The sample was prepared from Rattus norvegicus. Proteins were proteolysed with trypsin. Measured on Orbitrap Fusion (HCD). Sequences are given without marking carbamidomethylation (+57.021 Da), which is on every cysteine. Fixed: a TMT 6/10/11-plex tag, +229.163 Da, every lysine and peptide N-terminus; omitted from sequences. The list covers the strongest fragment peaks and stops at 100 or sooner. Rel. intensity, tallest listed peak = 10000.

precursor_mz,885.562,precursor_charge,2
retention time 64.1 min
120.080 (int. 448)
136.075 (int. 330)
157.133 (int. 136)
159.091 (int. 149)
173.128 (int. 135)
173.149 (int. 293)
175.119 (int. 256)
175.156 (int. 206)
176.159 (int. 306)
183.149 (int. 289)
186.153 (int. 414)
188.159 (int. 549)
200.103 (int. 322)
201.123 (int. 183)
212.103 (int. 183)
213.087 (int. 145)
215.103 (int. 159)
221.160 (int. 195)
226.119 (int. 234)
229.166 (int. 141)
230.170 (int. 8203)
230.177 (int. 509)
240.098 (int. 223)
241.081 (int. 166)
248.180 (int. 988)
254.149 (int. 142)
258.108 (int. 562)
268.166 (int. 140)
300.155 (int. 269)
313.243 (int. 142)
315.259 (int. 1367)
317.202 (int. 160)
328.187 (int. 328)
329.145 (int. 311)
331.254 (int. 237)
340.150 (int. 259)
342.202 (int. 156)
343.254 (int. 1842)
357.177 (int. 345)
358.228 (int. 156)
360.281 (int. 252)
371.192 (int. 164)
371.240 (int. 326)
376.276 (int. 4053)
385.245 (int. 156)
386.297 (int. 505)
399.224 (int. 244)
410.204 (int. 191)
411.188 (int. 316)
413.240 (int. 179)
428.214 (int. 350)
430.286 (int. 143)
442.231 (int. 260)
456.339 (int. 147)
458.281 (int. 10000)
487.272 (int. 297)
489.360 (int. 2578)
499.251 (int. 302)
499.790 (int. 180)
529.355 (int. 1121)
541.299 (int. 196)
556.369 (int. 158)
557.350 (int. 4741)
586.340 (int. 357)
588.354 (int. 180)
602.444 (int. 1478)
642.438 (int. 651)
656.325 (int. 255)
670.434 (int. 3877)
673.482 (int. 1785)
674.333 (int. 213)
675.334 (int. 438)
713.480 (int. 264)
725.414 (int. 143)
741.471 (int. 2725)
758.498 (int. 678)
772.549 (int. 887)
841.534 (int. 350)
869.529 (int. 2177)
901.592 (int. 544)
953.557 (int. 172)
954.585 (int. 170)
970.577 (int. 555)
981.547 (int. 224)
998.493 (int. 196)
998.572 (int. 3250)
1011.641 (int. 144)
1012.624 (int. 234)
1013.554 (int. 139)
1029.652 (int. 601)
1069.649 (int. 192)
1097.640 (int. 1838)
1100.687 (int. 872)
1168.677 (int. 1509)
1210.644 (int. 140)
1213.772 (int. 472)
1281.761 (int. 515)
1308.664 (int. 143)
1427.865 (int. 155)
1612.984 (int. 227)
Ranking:
1. LDVLAQEVALLK [0.99]
Modifications: only the fixed ones; Elemental formula: C76[13C]8H146N16[15N]2O22; Calculated mass: 1769.1068 Da; Backbone bonds with an ion: 11 of 11; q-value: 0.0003; Measured neutral mass: 1769.109 Da
Peak labels: b2 = 458.28; tag ion = 230.17; b3 = 557.35; y1 = 376.28; b4 = 670.43; b7 = 998.57; b5 = 741.47; y2 = 489.36; b6 = 869.53; b1 = 343.25; b8 = 1097.64; y4 = 673.48; b9 = 1168.68; y3 = 602.44; a1 = 315.26; a3 = 529.36; y5 = 772.55; y8 = 1100.69; a4 = 642.44; y7 = 1029.65; QE internal = 258.11; a7 = 970.58; y6 = 901.59; b10 = 1281.76; y9 = 1213.77; AQEV internal = 428.21; a6 = 841.53; QEV internal = 357.18; DVL internal = 328.19; AQ internal = 200.10; AQE internal = 329.15; EVA internal = 300.16; a5 = 713.48; LAQE internal = 442.23; DVLA internal = 399.22; y7-NH3 = 1012.62; b7-NH3 = 981.55; QE-H2O internal = 240.10; a8 = 1069.65; EVAL internal = 413.24; DV internal = 215.10; y11 = 1427.87; y7-H2O = 1011.64; a2 = 430.29